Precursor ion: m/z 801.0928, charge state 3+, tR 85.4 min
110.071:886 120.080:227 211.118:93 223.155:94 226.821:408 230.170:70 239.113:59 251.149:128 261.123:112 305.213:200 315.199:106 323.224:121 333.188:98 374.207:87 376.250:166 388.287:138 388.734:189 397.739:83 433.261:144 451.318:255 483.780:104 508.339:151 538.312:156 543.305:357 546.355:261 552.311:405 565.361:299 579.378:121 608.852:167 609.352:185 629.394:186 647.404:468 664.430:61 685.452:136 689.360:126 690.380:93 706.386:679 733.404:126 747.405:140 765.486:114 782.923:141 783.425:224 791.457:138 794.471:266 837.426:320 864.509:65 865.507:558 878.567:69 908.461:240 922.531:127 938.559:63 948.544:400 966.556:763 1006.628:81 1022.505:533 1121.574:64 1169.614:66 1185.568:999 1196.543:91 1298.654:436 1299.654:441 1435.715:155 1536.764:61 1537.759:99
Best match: [+304.2071]-AGITFATHLYNAMPYITGR 0.99
Formula: C104[13C]7H170N26[15N]2O29S | Precursor mass error: -0.8 ppm | Explained intensity: 76%
Peak annotations: 110.071 immonium H | 120.080 immonium F | 211.118 int(TH-CO) | 223.155 int(HL-CO) | 239.113 int(TH) | 251.149 int(HL) | 261.123 int(PY) | 305.213 intact tag | 333.188 y3 | 374.207 int(PYI) | 376.250 b1 | 543.305 b8-H2O++ | 546.355 b3 | 552.311 b8++ | 608.852 b9++ | 609.352 b9++ 13C | 629.394 b4-H2O | 647.404 b4 | 689.360 y6-NH3 | 690.380 b10++ | 706.386 y6 | 747.405 b11++ | 782.923 b12++ | 783.425 b12++ 13C | 794.471 b5 | 837.426 y7 | 865.507 b6 | 908.461 y8 | 938.559 a7 | 948.544 b7-H2O | 966.556 b7 | 1022.505 y9 | 1185.568 y10 | 1298.654 y11 | 1299.654 y11 13C | 1435.715 y12 | 1536.764 y13 | 1537.759 y13 13C
Probably co-isolated: [+304.2071]-LAYLLQYQNSIPADGK[+304.2071], charge 3, m/z 801.46; its peaks: 451.318 y1 | 508.339 y2 | 765.486 b4 | 791.457 y5 | 878.567 b5 | 1006.628 b6

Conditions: The digest was prepared with trypsin. What were the spectra measured on? Orbitrap Fusion Lumos.